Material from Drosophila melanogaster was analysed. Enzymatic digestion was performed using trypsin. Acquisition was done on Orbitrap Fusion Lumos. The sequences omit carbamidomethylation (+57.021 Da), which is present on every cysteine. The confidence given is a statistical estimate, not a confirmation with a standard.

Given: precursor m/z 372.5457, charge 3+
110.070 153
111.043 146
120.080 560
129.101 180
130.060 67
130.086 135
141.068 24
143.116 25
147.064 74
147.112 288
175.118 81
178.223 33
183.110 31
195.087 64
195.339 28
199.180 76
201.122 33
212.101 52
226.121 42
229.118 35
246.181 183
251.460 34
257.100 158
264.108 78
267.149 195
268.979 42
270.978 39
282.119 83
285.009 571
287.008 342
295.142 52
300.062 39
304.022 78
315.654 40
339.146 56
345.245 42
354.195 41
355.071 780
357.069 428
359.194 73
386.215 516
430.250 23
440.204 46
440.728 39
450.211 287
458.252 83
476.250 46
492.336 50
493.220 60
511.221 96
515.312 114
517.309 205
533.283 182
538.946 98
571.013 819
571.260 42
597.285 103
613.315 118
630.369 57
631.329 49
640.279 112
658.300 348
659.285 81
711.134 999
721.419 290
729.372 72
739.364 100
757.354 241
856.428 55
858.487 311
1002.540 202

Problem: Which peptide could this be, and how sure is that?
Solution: ISGHGTAFVVK, very high

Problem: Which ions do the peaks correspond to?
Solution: 110.070 = immonium H, 120.080 = immonium F, 129.101 = y(1)-H2O+, 130.086 = y(1)-NH3+, 147.112 = y(1)+, 183.110 = b(2)-H2O+, 201.122 = b(2)+, 246.181 = y(2)+, 264.108 = int SGH-H2O, 282.119 = int SGH, 345.245 = y(3)+, 458.252 = y(9)++, 476.250 = b(10)-H2O++, 721.419 = y(7)+, 858.487 = y(8)+, 1002.540 = y(10)+

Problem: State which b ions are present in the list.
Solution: b2.

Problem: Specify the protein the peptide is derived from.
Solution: Glorund, isoform D (glo, A0ACD4DAT6), residues 139 to 149.

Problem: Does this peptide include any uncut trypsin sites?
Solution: There are none.

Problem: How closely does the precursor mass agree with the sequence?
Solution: Calculation gives m/z 372.5451, hence an error of +1.6 ppm.